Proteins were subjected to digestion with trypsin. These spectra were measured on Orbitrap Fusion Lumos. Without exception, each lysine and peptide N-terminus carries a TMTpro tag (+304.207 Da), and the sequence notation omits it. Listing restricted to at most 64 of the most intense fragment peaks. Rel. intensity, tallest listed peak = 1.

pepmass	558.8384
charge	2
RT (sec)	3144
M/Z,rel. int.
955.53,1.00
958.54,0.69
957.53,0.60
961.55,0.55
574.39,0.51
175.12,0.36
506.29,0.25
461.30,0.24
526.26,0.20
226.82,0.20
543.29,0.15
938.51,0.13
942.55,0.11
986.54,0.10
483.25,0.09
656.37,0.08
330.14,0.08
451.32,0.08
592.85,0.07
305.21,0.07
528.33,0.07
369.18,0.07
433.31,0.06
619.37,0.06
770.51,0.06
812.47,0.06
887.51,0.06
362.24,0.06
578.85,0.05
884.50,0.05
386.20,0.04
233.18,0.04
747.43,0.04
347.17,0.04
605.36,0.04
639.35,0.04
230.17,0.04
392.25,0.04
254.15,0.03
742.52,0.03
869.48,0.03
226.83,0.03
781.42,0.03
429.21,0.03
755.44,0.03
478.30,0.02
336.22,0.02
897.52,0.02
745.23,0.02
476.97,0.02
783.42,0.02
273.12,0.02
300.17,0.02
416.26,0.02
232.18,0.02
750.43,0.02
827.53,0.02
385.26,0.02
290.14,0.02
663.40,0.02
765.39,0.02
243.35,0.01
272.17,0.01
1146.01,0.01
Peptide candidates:
- GVLPVGDR	very strong
PTMs: only the fixed ones
Calculated monoisotopic mass: 1115.6623 Da
Precursor error: -0.1 ppm
Matched intensity: 31%
Bonds covered: 6 of 7
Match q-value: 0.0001
Precursor neutral mass: 1115.662 Da
Fragment assignments:
b3: 574.39
y1: 175.12
b2: 461.30
y5-17: 526.26
y5: 543.29
y6: 656.37
y3-17: 330.14
whole tag: 305.21
internal PVGD: 369.18
a2: 433.31
b5: 770.51
b1: 362.24
y3: 347.17
y6-17: 639.35
internal PVG: 254.15
a5: 742.52
y4-17: 429.21
y7: 755.44
y2-17: 273.12
b6: 827.53
y2: 290.14